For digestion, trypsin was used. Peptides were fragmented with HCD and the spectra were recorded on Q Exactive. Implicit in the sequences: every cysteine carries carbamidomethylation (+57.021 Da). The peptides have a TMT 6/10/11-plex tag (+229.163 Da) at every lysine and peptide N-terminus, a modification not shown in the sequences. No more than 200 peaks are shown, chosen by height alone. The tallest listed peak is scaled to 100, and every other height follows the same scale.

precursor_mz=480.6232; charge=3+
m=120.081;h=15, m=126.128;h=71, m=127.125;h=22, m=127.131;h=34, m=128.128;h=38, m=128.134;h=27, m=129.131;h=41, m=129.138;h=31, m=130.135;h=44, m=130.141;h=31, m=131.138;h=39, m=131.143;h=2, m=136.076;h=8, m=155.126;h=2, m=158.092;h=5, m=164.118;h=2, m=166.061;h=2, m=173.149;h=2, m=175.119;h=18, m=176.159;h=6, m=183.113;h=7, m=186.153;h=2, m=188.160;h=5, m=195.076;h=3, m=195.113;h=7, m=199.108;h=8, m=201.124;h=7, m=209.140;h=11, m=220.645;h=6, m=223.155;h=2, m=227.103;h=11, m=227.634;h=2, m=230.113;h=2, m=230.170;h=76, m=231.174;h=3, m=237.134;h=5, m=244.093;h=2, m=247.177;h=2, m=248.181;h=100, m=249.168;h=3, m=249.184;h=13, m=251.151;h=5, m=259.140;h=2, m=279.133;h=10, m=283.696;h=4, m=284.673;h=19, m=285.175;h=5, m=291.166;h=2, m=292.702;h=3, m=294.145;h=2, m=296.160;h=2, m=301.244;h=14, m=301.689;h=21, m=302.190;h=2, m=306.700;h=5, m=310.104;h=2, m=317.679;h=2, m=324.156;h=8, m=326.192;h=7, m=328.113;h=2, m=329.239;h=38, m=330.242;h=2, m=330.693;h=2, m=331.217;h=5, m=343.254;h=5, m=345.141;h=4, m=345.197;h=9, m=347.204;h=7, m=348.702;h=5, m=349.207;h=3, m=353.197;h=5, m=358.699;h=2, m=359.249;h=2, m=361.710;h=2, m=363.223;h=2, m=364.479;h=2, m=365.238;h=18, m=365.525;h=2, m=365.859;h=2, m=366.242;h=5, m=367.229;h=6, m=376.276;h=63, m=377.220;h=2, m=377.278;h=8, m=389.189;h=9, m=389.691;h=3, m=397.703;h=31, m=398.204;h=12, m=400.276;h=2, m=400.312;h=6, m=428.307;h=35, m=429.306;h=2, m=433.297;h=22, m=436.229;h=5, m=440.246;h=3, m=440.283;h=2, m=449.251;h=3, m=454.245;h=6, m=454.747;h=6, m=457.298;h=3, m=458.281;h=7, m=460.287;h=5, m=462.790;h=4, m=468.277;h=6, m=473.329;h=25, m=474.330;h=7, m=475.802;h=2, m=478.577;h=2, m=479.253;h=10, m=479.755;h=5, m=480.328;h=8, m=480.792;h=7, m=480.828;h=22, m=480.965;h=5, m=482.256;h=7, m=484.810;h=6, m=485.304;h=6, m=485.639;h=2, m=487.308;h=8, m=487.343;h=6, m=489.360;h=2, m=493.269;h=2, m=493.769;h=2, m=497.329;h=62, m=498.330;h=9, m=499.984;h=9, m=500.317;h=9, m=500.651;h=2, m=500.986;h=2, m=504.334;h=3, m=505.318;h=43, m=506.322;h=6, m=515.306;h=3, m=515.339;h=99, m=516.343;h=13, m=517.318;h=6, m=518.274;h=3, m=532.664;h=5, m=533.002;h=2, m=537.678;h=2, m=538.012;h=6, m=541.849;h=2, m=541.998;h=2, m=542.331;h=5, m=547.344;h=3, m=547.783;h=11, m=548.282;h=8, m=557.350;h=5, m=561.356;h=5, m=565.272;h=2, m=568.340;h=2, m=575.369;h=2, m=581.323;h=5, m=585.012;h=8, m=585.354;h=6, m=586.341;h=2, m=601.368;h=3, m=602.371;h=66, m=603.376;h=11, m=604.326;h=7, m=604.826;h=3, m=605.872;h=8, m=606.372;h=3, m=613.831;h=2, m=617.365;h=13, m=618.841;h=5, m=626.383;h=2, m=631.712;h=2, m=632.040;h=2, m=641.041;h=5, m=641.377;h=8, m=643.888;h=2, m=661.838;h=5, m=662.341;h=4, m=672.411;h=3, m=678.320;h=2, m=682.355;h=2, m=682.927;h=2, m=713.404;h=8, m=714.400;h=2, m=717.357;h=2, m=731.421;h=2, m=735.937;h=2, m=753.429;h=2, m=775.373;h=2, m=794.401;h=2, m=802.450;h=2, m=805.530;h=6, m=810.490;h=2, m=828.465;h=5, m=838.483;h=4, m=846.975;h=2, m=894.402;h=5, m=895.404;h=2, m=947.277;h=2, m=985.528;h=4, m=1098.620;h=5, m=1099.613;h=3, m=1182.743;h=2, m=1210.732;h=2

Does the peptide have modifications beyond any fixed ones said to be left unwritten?
None to report.

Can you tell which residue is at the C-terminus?
Lysine (K)

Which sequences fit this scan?
VVSPPEPEK
ID confidence: 99%

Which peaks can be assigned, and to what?
y1 376.276
y2 505.318
y3 602.371
y3++ 301.689
y5 828.465
b1 329.239
b2 428.307
b3 515.339
b6 838.483
y1-NH3 359.249
y2-H2O 487.308
y4-H2O 713.404
y6-NH3++ 454.747
b3-H2O 497.329
a1 301.244
a2 400.312
a3 487.343
a6 810.490
PPE internal 324.156
intact tag 230.170
tag reporter 126.128
tag reporter 127.125
tag reporter 127.131
tag reporter 128.128
tag reporter 128.134
tag reporter 129.131
tag reporter 129.138
tag reporter 130.135
tag reporter 130.141
tag reporter 131.138
tag reporter 131.143
intact tag isotope 231.174
y3++ isotope 302.190
b1 isotope 330.242
y1 isotope 377.278
b3-H2O isotope 498.330
y2 isotope 506.322
b3 isotope 516.343
y3 isotope 603.376

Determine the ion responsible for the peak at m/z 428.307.
The peak at m/z 428.307 comes from b2, that is, the first 2 residues (VV), charge 1+.

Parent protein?
Cell cycle and apoptosis regulator protein 2 (CCAR2, Q8N163), residues 567 to 575.

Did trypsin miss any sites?
The peptide contains none.

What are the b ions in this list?
b1, b2, b3 and b6.